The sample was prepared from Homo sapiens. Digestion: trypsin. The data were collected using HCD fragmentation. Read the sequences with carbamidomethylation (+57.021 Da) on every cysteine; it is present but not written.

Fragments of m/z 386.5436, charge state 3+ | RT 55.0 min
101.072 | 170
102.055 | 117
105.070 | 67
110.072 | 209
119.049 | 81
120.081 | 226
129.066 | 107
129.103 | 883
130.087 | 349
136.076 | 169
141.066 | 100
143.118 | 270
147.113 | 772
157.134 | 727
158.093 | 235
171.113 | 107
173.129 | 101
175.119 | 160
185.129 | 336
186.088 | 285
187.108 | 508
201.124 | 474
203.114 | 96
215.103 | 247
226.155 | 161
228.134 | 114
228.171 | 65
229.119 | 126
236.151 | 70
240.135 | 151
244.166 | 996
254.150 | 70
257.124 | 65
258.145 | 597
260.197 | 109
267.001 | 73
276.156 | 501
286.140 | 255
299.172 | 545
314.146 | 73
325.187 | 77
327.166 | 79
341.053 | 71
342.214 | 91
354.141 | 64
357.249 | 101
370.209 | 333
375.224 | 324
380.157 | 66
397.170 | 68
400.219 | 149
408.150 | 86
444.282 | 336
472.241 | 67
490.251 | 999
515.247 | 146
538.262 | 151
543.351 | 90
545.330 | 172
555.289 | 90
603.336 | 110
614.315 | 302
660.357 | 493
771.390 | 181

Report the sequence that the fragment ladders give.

Precursor m/z 386.5436 at 3+ works out to 1156.609 Da neutral mass.

The y series goes from the C-terminus, and its starting value is water plus a proton (19.018):
y1 147.113: +128.095 = K
y2 276.156: +129.043 = E
y3 375.224: +99.068 = V
y4 490.251: +115.027 = D
y5 603.336: +113.085 = L/I
y6 660.357: +57.021 = G
From the last y ion to the intact peptide (MH+): 497.26 = an unread stretch

b series (read from the N-terminus; start 1.007, a proton):
b2 185.129: +184.122 = a gap that could be A + L/I
b3 299.172: +114.043 = N
b4 370.209: +71.037 = A
b6 555.289: +185.080 = a gap that could be A + N, or G + Q

The complement of y 660.357 lies 128.06 from b 370.209: Q

Combined: [184.122]NAQGLDVEK. These steps give only the mass of each gap. L = Leu or Ile.

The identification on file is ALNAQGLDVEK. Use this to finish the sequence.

AL accounts for the 184.122 gap (calc. 184.121).
Whole peptide: calculated 1156.609 Da, measured 1156.609.

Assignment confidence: 0.99
Annotated peaks: 101.072 [Imm-Q], 102.055 [Imm-E], 129.103 [y1-H2O], 130.087 [y1-NH3], 143.118 [int. GL-CO], 147.113 [y1], 157.134 [a2], 158.093 [int. NA-CO], 171.113 [int. GL], 185.129 [b2], 186.088 [int. NA], 187.108 [int. DV-CO], 201.124 [int. LD-CO], 215.103 [int. DV], 228.134 [int. LN], 229.119 [int. LD], 257.124 [int. AQG], 258.145 [y2-H2O], 276.156 [y2], 286.140 [int. GLD], 299.172 [b3], 314.146 [int. NAQ], 342.214 [a4], 370.209 [b4], 375.224 [y3], 472.241 [y4-H2O], 490.251 [y4], 538.262 [b6-NH3], 555.289 [b6], 603.336 [y5], 660.357 [y6], 771.390 [y7-NH3]